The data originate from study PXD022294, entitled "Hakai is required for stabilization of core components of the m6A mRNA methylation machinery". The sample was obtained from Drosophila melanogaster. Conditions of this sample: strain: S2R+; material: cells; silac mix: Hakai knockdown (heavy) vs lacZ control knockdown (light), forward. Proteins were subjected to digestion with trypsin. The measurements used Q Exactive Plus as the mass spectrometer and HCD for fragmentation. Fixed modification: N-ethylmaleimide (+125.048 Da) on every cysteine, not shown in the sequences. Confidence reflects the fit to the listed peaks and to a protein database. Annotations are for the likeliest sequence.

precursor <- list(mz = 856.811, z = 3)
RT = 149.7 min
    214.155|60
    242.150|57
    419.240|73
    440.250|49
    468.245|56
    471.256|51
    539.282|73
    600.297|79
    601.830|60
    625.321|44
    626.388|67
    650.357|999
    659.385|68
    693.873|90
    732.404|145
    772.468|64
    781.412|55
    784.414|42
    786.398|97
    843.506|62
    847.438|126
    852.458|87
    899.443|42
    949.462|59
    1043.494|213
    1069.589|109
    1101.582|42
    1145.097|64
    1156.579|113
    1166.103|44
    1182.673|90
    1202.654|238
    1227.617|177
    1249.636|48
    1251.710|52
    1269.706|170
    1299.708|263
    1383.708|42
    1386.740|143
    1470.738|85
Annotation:
y6+: 659.385
y7+: 772.468
y8+: 843.506
y11+: 1202.654
y11++: 601.830
y12+: 1299.708
y12++: 650.357
y13+: 1386.740
y13++: 693.873
b6+: 626.388
b11+: 1069.589
b12+: 1182.673
b13+: 1269.706
b15++: 732.404
b16-NH3++: 781.412
Best match: LKDVAVSVADAISPPDFALNSVIAR
Certainty: 90%
Molecular formula: C115H190N30O36
Monoisotopic mass: 2567.3959 Da
Cleavages seen: 9 of 24
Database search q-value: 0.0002
Precursor neutral mass: 2567.411 Da
Stretches of unproven order: L1-V6, S7-A11, D16-F17, N20-R25